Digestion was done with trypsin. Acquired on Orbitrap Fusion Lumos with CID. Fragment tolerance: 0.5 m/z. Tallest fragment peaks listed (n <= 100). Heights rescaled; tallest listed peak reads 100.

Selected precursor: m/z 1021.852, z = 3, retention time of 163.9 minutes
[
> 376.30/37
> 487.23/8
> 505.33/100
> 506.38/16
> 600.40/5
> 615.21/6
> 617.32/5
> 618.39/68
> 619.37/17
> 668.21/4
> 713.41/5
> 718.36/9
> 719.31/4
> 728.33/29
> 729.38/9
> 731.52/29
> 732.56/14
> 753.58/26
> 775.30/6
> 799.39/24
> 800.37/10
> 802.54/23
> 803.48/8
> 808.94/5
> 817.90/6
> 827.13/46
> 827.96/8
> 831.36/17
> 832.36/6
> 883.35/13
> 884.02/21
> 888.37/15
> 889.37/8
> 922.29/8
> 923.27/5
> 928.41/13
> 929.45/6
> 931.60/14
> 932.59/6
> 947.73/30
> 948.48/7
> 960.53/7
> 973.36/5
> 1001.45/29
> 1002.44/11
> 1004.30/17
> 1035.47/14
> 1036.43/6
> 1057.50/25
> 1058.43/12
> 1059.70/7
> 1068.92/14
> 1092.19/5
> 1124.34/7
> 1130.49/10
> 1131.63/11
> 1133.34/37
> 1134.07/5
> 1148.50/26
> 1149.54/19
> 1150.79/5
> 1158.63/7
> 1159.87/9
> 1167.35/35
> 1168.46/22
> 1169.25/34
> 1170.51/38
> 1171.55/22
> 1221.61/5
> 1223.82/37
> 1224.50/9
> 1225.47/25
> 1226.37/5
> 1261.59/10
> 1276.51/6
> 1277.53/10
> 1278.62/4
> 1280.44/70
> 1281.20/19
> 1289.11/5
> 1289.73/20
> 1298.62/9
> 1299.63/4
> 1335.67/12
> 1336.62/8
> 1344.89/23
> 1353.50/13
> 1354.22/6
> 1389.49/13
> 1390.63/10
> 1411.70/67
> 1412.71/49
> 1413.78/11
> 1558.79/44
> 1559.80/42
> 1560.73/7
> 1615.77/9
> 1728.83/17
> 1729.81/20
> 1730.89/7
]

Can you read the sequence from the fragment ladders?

With m/z 1021.852 and charge 3+, the precursor has a neutral mass of 3062.534 Da.

y-ion series, C-terminus onward, starting at 19.018 (water plus a proton):
y1 376.30: +357.28 = K(+229.16)
y2 505.33: +129.03 = E
y3 618.39: +113.06 = L/I
y4 731.52: +113.13 = L/I
y5 802.54: +71.02 = A
y6 931.60: +129.06 = E
y(n) 1335.67: +404.07 = residues not identified by this step
What remains between the final y ion and the whole peptide (MH+)? 1727.87 = residues not identified by this step

b ladder from the N-terminus, baseline proton = 1.007:
b(n) 487.23: +486.22 = tentatively E + K(+229.16), order unknown
b(n) 615.21: +127.98 = Q
b(n) 728.33: +113.12 = L/I
b(n) 799.39: +71.06 = A
b(n) 928.41: +129.02 = E
b(n) 1057.50: +129.09 = E
b(n) 1170.51: +113.01 = L/I
b(n) 1298.62: +128.11 = Q
b(n) 1411.70: +113.08 = L/I
b(n) 1558.79: +147.09 = F
b(n) 1615.77: +56.98 = G
b(n) 1728.83: +113.06 = L/I

From these steps alone: {486.22}QLAEELQLFGL{404.07}EALLEK[TMT6plex]. L stands for leucine or isoleucine, which have the same mass.

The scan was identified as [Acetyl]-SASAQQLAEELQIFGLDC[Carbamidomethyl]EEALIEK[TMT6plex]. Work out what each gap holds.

486.22 = [Acetyl]-SASAQ (calculated 486.207)
404.07 = DC[Carbamidomethyl]E (calculated 404.100)
Its calculated mass is 3062.532 Da, and the precursor gives 3062.534.

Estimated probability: 99%
Ions assigned: y1 376.30, b5 487.23, y2 505.33, y2 isotope 506.38, y3-H2O 600.40, b6 615.21, y3 618.39, y3 isotope 619.37, y4-H2O 713.41, b7 728.33, b7 isotope 729.38, y4 731.52, y4 isotope 732.56, y11 2+ 753.58, b8 799.39, b8 isotope 800.37, y5 802.54, y5 isotope 803.48, y12-H2O 2+ 817.90, y12 2+ 827.13, y13 2+ 883.35, b9 928.41, b9 isotope 929.45, y6 931.60, y6 isotope 932.59, y14 2+ 947.73, y15 2+ 1004.30, b10 1057.50, b10 isotope 1058.43, y16-H2O 2+ 1059.70, y16 2+ 1068.92, b20 2+ 1131.63, y17 2+ 1133.34, b21 2+ 1167.35, b11 1170.51, b11 isotope 1171.55, b22 2+ 1223.82, y19 2+ 1225.47, b23 2+ 1280.44, y20 2+ 1289.11, b12 1298.62, b12 isotope 1299.63, y9 1335.67, y9 isotope 1336.62, b24 2+ or y21-NH3 2+ 1344.89, y21 2+ 1353.50, b13 1411.70, b13 isotope 1412.71, b14 1558.79, b14 isotope 1559.80, b15 1615.77, b16 1728.83, b16 isotope 1729.81